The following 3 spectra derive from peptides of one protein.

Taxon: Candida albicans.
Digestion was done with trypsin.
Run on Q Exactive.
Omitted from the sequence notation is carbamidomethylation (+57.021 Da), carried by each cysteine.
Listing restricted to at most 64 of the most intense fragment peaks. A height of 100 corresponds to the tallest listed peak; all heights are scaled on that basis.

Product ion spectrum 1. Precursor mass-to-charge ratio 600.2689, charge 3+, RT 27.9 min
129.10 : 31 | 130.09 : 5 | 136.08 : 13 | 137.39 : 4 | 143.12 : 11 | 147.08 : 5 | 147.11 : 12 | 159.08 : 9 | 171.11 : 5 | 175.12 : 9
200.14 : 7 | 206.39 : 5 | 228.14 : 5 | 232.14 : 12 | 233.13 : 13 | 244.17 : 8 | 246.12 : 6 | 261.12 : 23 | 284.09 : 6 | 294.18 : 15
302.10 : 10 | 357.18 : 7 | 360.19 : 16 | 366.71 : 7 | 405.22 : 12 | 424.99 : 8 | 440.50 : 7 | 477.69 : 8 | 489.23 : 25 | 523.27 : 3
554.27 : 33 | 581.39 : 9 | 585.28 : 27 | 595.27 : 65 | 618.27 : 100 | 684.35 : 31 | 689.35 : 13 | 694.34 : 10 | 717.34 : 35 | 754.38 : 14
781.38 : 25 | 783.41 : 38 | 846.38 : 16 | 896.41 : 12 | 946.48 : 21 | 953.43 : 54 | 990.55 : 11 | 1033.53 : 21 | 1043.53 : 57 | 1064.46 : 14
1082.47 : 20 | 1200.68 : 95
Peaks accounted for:
618.27	b5
595.27	y5
953.43	y9
717.34	b6
554.27	b5-64
129.10	y1-18
489.23	b4
781.38	y7
1082.47	y10
846.38	b7
294.18	y2
1064.46	y10-18
689.35	a6
405.22	y3-18
147.11	y1
896.41	y8
302.10	internal EGD
694.34	y6
357.18	internal QEV
284.09	internal EGD-18
130.09	y1-17
Putative peptide: RM[Oxidation]GQEVEGDSVGDEFK
Confidence: high, 99%

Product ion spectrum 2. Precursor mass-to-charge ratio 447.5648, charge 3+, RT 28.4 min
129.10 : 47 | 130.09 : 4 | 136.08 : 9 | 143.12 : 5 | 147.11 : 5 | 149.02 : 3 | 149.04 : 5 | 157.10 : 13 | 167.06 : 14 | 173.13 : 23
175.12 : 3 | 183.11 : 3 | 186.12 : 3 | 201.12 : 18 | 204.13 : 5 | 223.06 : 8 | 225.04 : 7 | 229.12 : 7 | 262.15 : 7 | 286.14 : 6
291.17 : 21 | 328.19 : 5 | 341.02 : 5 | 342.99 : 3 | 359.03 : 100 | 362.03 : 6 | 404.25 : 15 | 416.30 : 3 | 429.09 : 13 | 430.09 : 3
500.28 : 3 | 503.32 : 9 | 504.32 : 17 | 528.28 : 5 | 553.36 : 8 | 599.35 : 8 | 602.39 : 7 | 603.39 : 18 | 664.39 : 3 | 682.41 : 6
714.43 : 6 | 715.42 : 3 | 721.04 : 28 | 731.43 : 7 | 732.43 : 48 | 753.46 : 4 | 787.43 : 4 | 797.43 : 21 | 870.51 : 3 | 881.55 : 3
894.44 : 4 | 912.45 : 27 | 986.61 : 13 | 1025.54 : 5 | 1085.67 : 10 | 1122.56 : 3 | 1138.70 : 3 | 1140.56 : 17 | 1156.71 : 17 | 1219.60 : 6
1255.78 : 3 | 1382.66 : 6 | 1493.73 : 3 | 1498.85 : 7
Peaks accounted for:
912.45	y7
173.13	a2
797.43	y6
201.12	b2
1140.56	y9
553.36	y4
682.41	y5
1025.54	y8
894.44	y7-18
1122.56	y9-18
175.12	y1
416.30	y3
183.11	b2-18
664.39	y5-18
Putative peptide: SIDIDDEHKLR
Confidence: high, 99%
Further peaks fit a co-eluting peptide: VGKNEVAVVLRVDKEK/4 at m/z 446.52, with y1 147.11, b2 157.10, y3 404.25, b5 528.28, y9 1085.67, y10 1156.71, y11 1255.78, y13 1498.85

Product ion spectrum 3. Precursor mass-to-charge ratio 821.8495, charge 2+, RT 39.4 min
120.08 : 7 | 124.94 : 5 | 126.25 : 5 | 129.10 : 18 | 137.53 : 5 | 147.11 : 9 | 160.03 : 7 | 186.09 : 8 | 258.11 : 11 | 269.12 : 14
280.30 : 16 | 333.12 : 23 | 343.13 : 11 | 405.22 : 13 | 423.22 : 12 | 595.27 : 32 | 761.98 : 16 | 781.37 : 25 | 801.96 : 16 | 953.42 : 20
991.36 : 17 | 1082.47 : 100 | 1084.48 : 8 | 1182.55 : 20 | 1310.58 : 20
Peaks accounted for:
1082.47	y10
595.27	y5
781.37	y7
333.12	b3
953.42	y9
1310.58	y12
129.10	y1-18
269.12	b3-64
405.22	y3-18
423.22	y3
258.11	internal QE
147.11	y1
186.09	internal GQ
120.08	imm F
Putative peptide: M[Oxidation]GQEVEGDSVGDEFK
Confidence: high, 99%

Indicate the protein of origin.
Small ribosomal subunit protein eS6 (RPS6A, A0A1D8PL99).

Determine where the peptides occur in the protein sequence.
SIDIDDEHKLR (15-25), RMGQEVEGDSVGDEFK (31-46), MGQEVEGDSVGDEFK (32-46).

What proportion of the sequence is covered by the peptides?
They cover 27 of 236 residues (11%).